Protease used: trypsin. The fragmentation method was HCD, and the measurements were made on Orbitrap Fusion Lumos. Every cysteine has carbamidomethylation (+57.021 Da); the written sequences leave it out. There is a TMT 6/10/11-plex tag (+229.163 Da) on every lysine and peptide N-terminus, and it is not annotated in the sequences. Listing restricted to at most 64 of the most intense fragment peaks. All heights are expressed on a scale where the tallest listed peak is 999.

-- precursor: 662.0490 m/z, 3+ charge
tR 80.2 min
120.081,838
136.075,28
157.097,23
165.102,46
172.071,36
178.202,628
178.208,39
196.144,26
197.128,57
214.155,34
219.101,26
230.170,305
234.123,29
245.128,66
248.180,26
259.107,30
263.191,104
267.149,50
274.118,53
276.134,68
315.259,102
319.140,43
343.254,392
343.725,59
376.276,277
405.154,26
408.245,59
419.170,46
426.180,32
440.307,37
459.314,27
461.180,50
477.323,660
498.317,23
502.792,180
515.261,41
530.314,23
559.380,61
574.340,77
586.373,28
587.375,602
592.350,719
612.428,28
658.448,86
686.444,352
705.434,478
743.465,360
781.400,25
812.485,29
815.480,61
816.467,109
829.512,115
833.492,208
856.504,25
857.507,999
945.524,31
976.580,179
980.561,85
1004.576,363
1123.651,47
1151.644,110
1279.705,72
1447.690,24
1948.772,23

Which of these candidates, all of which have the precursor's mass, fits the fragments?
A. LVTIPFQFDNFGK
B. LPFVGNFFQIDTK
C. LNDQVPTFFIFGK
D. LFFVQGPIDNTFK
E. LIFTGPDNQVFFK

Option B: LPFVGNFFQIDTK.

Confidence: 99%
Peak identities:
* 857.507 = b6
* 120.081 = imm F
* 592.350 = y3
* 477.323 = y2
* 587.375 = b3
* 705.434 = y4
* 343.254 = b1
* 1004.576 = b7
* 743.465 = b5
* 686.444 = b4
* 230.170 = whole tag
* 376.276 = y1
* 833.492 = y5
* 976.580 = a7
* 829.512 = a6
* 1151.644 = b8
* 816.467 = y5-NH3
* 315.259 = a1
* 658.448 = a4
* 980.561 = y6
* 574.340 = y3-H2O
* 1279.705 = b9
* 276.134 = FQ internal
* 245.128 = PF internal
* 815.480 = y5-H2O
* 559.380 = a3
* 408.245 = y5-H2O++
* 1123.651 = a8
* 319.140 = GNF internal
* 515.261 = PFVGN internal
* 440.307 = b2
* 172.071 = GN internal
* 459.314 = y2-H2O
* 157.097 = VG internal